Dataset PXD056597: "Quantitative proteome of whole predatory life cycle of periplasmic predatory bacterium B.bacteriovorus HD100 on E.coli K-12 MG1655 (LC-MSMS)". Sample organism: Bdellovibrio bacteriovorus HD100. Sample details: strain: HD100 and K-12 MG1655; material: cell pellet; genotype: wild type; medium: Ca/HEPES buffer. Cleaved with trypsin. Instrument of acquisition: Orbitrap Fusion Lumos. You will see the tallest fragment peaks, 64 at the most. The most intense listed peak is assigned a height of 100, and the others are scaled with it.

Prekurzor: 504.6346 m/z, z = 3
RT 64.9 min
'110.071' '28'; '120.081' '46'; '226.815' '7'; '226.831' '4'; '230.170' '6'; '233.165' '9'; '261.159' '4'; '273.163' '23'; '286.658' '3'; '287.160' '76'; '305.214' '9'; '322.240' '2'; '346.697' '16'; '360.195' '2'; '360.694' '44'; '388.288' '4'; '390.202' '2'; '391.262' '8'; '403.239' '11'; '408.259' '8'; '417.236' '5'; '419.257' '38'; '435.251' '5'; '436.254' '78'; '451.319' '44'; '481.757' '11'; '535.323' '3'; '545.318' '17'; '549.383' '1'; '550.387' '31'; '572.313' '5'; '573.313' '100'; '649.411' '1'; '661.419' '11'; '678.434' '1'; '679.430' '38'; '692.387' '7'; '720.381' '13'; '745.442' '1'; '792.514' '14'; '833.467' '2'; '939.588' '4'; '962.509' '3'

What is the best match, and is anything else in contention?
1. [TMTpro]-MHFIEVK[TMTpro] (0.99)

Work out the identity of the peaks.
110.07 H immonium, 120.08 F immonium, 233.17 internal FI-CO, 261.16 internal FI, 287.16 b2++, 305.21 tag ion, 360.69 b3++, 390.20 internal FIE, 408.26 a1, 417.24 b4++, 436.25 b1, 451.32 y1, 481.76 b5++, 545.32 a2, 550.39 y2, 573.31 b2, 661.42 y3-H2O, 679.43 y3, 692.39 a3, 720.38 b3, 792.51 y4, 833.47 b4, 939.59 y5, 962.51 b5